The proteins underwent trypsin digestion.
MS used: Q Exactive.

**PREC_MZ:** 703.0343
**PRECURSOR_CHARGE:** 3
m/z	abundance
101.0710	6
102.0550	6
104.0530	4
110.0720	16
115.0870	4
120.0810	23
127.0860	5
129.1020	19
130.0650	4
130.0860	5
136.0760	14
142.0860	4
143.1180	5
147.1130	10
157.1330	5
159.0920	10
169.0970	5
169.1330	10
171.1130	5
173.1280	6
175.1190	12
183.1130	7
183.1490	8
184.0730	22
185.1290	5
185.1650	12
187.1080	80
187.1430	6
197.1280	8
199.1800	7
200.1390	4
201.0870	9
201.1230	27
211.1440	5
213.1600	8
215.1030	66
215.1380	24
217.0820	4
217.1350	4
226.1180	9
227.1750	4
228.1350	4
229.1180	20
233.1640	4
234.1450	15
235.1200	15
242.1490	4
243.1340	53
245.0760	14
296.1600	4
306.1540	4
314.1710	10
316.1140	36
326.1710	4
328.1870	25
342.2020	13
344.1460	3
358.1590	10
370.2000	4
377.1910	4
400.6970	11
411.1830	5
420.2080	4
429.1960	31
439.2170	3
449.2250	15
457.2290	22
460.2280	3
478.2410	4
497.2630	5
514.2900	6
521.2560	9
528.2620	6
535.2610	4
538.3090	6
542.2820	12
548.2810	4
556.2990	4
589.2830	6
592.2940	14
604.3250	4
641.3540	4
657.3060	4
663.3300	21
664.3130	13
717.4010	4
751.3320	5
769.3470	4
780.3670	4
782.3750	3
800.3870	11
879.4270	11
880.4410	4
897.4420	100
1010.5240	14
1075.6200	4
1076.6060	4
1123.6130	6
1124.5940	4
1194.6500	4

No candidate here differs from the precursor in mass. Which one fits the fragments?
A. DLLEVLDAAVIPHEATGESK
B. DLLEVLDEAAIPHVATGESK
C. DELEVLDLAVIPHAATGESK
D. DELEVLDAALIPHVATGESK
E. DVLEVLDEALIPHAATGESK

E, namely DVLEVLDEALIPHAATGESK.

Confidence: high, 99%
Identified fragments: 102.0550 [imm. E]; 110.0720 [imm. H]; 129.1020 [y1-18]; 130.0860 [y1-17]; 147.1130 [y1]; 157.1330 [int. AL-28]; 183.1490 [int. IP-28]; 185.1290 [int. AL]; 185.1650 [int. VL-28]; 187.1080 [a2]; 199.1800 [int. LI-28]; 201.0870 [int. EA]; 201.1230 [int. EV-28]; 211.1440 [int. IP]; 213.1600 [int. VL]; 215.1030 [b2]; 215.1380 [int. LE-28]; 217.0820 [int. ES]; 227.1750 [int. LI]; 229.1180 [int. EV]; 234.1450 [y2]; 235.1200 [int. PH]; 243.1340 [int. LE]; 245.0760 [int. DE]; 296.1600 [int. EAL-18]; 306.1540 [int. PHA]; 314.1710 [int. EAL]; 316.1140 [int. DEA]; 328.1870 [b3]; 342.2020 [int. VLE]; 358.1590 [int. LDE]; 377.1910 [int. PHAA]; 400.6970 [y8^2]; 420.2080 [y4]; 429.1960 [int. LDEA]; 439.2170 [b4-18]; 449.2250 [y9^2]; 457.2290 [b4]; 478.2410 [int. PHAAT]; 521.2560 [y5]; 535.2610 [int. PHAATG]; 556.2990 [b5]; 592.2940 [y6]; 663.3300 [y7]; 782.3750 [y8-18]; 800.3870 [y8]; 879.4270 [y9-18]; 897.4420 [y9]; 1010.5240 [y10]; 1123.6130 [y11]; 1194.6500 [y12]